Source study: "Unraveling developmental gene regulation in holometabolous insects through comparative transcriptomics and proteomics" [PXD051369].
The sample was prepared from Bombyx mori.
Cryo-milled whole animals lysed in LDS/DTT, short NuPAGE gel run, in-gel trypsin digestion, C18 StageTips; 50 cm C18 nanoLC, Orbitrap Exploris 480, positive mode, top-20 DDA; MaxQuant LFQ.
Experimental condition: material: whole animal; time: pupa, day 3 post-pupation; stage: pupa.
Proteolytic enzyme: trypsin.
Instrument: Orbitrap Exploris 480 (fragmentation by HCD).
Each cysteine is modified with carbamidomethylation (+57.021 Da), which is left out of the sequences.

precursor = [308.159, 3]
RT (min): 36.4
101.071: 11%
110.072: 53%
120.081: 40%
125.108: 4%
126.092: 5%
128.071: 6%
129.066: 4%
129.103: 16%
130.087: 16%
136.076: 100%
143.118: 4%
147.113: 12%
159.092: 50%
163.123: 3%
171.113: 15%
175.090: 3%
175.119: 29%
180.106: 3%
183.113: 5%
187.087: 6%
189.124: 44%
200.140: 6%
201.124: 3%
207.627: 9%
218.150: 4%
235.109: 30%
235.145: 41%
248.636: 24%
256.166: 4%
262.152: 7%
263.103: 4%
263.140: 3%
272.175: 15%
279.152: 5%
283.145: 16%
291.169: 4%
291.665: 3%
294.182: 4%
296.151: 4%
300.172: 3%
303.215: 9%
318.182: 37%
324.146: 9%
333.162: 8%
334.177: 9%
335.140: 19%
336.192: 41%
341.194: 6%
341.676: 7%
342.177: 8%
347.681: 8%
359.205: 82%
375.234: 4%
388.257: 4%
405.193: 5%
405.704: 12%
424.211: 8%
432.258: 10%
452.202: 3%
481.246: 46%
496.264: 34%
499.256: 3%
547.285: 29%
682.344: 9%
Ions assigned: immonium F at 120.08; y(1) at 175.12; y(4) at 547.29; y(3) at 432.26; y(3)-H2O++ at 207.63; y(2) at 303.22; y(5)++ at 347.68; y(6)++ at 405.19; a(2) at 201.12
Peptide: LDFDEKR 90%
Elemental formula: C40H63N11O14
Calculated monoisotopic mass: 921.4556 Da
Matched intensity: 14%
From protein: Uncharacterized protein (101745703, A0A8R2AF86)
Location: 130-136
Protein's organism: Bombyx mori
Neutral mass: 921.455 Da